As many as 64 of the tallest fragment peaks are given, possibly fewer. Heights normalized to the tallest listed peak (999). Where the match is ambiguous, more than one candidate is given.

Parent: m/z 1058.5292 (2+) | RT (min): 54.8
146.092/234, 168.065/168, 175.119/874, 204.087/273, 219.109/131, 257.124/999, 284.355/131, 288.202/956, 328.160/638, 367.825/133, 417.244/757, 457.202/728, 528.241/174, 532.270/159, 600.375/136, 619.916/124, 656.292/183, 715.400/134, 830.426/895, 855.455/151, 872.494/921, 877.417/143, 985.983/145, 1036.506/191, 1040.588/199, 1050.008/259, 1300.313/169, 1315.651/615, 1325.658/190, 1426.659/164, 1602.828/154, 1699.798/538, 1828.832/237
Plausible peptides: {"(cam)-AQAEAQQPTFDALRDELR": 0.75}
Assigned peaks:
y(1)	175.119
y(2)	288.202
y(3)	417.244
y(4)	532.270
y(7)	872.494
y(14)(2+)	830.426
b(2)	257.124
b(3)	328.160
b(4)	457.202
b(5)	528.241
b(6)	656.292
b(15)	1699.798
b(16)	1828.832
y(11)-NH3	1315.651
y(17)-NH3(2+)	985.983
precursor-NH3(2+)	1050.008

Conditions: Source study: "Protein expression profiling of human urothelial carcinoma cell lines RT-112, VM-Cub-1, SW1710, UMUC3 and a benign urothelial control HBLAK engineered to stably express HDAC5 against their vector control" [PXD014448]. Source organism: Homo sapiens. Sample conditions: strain: HBLAK; material: cultured cells; genotype: empty vector control; health: benign urothelial; medium: CnT-Prime epithelial culture medium. The peptides result from digestion with trypsin. The peptide ions were fragmented by HCD; the mass spectrometer was Q Exactive.